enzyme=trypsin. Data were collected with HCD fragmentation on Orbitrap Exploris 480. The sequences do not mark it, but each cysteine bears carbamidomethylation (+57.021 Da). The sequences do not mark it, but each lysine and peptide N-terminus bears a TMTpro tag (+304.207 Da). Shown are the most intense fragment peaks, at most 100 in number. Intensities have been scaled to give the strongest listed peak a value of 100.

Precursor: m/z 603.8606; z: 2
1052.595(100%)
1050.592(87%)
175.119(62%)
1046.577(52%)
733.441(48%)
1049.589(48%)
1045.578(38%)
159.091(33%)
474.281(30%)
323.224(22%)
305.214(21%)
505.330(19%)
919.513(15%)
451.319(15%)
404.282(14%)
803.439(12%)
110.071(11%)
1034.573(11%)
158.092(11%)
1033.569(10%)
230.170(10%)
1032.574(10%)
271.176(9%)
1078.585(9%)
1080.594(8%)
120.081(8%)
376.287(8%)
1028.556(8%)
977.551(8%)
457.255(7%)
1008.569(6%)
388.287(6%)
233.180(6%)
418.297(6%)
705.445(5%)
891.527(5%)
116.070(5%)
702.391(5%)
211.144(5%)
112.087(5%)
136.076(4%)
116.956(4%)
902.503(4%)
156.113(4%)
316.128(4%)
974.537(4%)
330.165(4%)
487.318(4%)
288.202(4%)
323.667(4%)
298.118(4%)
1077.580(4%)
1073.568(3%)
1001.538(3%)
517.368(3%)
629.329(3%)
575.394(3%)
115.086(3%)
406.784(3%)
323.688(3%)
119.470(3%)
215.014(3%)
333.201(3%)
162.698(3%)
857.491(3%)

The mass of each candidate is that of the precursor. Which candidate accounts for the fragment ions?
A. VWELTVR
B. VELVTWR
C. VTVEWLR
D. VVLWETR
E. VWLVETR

It's C: VTVEWLR. Counting the matched b and y ions gives 3 for A, 3 for B, 9 for C, 3 for D and 3 for E.

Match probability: 90%
Peak labels: y1 at 175.119, b4 at 733.441, imm(W) at 159.091, y3 at 474.281, whole tag at 305.214, b2 at 505.330, b5 at 919.513, b1 at 404.282, y6 at 803.439, y1-NH3 at 158.092, y2-NH3 at 271.176, a1 at 376.287, y3-NH3 at 457.255, a4 at 705.445, a5 at 891.527, y5 at 702.391, imm(R-NH3) at 112.087, internal TVE at 330.165, b2-H2O at 487.318, y2 at 288.202